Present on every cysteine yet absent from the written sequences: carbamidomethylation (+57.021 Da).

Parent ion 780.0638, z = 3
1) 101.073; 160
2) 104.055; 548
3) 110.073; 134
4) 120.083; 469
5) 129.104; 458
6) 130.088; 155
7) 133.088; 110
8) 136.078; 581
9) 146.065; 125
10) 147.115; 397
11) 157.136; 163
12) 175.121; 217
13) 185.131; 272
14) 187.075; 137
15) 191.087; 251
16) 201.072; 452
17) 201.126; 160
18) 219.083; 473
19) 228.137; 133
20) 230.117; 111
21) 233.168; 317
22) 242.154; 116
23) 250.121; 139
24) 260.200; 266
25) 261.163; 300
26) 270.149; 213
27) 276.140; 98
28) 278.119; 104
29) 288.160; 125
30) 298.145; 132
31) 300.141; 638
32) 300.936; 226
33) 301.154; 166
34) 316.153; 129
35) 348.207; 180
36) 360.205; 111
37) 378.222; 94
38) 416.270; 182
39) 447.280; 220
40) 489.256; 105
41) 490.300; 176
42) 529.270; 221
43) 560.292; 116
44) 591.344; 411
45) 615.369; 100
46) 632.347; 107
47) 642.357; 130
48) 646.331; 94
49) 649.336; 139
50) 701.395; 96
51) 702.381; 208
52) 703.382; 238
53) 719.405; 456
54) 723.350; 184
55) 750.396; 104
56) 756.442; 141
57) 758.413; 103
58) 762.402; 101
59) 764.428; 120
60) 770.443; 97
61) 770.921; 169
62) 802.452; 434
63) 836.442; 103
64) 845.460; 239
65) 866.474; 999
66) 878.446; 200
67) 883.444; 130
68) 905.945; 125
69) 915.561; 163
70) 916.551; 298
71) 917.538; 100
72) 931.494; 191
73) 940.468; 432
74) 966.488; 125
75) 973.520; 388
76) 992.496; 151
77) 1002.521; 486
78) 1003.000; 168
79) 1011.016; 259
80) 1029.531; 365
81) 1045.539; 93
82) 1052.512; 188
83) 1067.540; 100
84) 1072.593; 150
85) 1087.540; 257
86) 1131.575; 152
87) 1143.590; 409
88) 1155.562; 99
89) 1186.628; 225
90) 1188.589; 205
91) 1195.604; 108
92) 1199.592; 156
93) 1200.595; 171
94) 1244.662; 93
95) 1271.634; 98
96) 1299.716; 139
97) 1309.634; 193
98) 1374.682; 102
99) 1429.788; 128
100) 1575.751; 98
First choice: MSVPIHVSDTQNYFQTTEIK (confidence 99%)
PTMs: none
Formula: C103H160N26O34S
Calculated monoisotopic mass: 2337.1311 Da
Error: +16.4 ppm
Explained intensity: 47%
Bond coverage: 13 of 19
Source protein: ATP-dependent helicase/nuclease subunit A (addA, A0AAW9JRN0)
Protein positions: 618-637
Taxon: Carnobacterium maltaromaticum
Measured neutral mass: 2337.170 Da
Peak annotations:
147.115	y(1)
260.200	y(2)
591.344	y(5)
719.405	y(6)
360.205	y(6)^2+
866.474	y(7)
1029.531	y(8)
1143.590	y(9)
1271.634	y(10)
905.945	y(15)^2+
1011.016	y(17)^2+
219.083	b(2)
764.428	b(7)
966.488	b(9)
1067.540	b(10)
1195.604	b(11)
1309.634	b(12)
129.104	y(1)-18
130.088	y(1)-17
701.395	y(6)-18
702.381	y(6)-17
201.072	b(2)-18
300.141	b(3)-18
1087.540	b(19)-18^2+
191.087	a(2)
348.207	int. PIH
447.280	int. VPIH
649.336	int. PIHVSD
101.073	imm Q
104.055	imm M
110.073	imm H
120.083	imm F
136.078	imm Y
Probably mixed in: KGDLDILVATDVAAR [z=2] - y(1) 175.121, b(3) 301.154, y(4) 416.270, b(5) 529.270, y(6) 632.347, b(6) 642.357, y(7) 703.382, y(8) 802.452

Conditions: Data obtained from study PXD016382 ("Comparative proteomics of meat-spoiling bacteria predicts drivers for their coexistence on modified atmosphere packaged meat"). Recorded for this sample: material: bacterial cells; medium: meat simulation medium; time: exponential growth phase. Cleaved with trypsin. The peptide ions were fragmented by HCD; the mass spectrometer was Q Exactive HF-X.